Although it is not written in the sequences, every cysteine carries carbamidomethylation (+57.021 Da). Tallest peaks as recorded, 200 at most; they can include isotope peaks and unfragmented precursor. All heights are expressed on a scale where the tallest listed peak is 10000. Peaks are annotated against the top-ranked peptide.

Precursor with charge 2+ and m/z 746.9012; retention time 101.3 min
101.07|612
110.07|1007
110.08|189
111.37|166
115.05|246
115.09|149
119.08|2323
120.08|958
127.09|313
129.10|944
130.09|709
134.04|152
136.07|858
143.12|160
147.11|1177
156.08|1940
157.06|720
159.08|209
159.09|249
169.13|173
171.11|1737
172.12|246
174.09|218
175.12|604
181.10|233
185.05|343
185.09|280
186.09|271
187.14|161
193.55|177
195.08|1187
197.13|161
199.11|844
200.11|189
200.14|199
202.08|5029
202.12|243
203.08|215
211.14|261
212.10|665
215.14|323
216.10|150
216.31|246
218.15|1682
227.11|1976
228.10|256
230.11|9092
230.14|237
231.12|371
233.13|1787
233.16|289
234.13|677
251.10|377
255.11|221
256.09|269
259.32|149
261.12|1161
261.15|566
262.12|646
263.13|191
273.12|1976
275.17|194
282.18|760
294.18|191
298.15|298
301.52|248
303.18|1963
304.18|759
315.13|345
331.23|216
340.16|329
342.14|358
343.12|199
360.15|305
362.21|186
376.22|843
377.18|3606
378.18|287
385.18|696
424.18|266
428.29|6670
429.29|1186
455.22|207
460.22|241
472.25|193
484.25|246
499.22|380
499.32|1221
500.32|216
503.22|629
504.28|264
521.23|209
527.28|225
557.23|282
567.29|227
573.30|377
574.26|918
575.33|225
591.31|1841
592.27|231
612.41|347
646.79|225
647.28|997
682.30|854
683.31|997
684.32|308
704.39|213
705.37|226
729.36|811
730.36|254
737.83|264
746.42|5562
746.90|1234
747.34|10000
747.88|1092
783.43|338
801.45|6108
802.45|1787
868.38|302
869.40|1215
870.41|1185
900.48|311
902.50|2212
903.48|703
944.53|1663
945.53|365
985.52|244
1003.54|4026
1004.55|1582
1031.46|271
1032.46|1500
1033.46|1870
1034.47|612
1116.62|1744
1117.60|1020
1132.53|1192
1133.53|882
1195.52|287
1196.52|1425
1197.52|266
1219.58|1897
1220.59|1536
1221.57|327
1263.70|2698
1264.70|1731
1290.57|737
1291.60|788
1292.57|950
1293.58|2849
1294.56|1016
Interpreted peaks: 147.11 is y1, 275.17 is y2, 376.22 is y3, 504.28 is y4, 704.39 is y6, 801.45 is y7, 1003.54 is y9, 1116.62 is y10, 1263.70 is y11, 230.11 is b2, 377.18 is b3, 591.31 is b5, 902.50 is b8, 1117.60 is b10, 129.10 is y1-H2O, 130.09 is y1-NH3, 783.43 is y7-H2O, 985.52 is y9-H2O, 212.10 is b2-H2O, 360.15 is b3-NH3, 472.25 is b4-H2O, 573.30 is b5-H2O, 202.12 is a2, 362.21 is int. FLT, 527.28 is int. PISQT, 101.07 is imm Q, 120.08 is imm F, 231.12 is b2 isotope, 378.18 is b3 isotope, 802.45 is y7 isotope, 1004.55 is y9 isotope, 1264.70 is y11 isotope
Rank 1: TQFLTTPISQTQK
Probability correct: 0.99
Also possible: none
PTMs: none
Theoretical neutral mass: 1491.7933 Da
Mass error: -3.7 ppm
Backbone bonds with an ion: 11 of 12
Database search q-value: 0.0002
Order not fixed by the main ion series: T1-Q2

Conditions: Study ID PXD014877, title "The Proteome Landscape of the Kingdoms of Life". The sample: organism: Gallus gallus; fraction: high-pH fraction 7. Proteins were subjected to digestion with trypsin. Fragmentation by HCD; spectra measured on Q Exactive.